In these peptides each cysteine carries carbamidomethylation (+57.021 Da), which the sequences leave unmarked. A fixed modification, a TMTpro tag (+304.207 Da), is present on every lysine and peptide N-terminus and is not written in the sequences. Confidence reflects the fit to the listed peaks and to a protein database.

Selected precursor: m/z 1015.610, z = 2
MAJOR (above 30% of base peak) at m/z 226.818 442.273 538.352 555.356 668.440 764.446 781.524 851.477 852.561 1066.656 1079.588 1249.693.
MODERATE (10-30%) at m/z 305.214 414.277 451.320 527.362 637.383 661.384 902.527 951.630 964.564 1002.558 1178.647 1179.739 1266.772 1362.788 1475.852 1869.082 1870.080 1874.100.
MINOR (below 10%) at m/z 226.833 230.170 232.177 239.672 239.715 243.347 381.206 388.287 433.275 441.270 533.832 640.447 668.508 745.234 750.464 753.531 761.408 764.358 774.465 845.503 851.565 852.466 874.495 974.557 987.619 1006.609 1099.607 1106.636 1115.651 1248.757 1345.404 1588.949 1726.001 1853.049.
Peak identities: 451.32 = y1 +K | 538.35 = y2 +S | 764.45 = y4 +PE | 851.48 = y5 +S | 964.56 = y6 +L | 1079.59 = y7 +D | 1178.65 = y8 +V | 1249.69 = y9 +A | 1362.79 = y10 +I | 1475.85 = y11 +L | 1588.95 = y12 +I | 442.27 = b1 +H | 555.36 = b2 +I | 668.44 = b3 +L | 781.52 = b4 +I | 852.56 = b5 +A | 951.63 = b6 +V | 1066.66 = b7 +D | 533.83 = b7^2+ | 1179.74 = b8 +L | 1266.77 = b9 +S | 1248.76 = b9-H2O | 414.28 = a1 | 527.36 = a2 | 640.45 = a3 | 753.53 = a4 | 1006.61 = precursor-H2O^2+ | 305.21 = whole tag
Candidates: {"HILIAVDLSPESK": "99%"}
Mods: only the fixed ones
Chemical formula: C80[13C]14H158N18[15N]4O26
Calculated mass: 2029.2069 Da
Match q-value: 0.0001
Measured neutral mass: 2029.205 Da

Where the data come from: The sample was digested using trypsin. Data were collected on Orbitrap Fusion Lumos.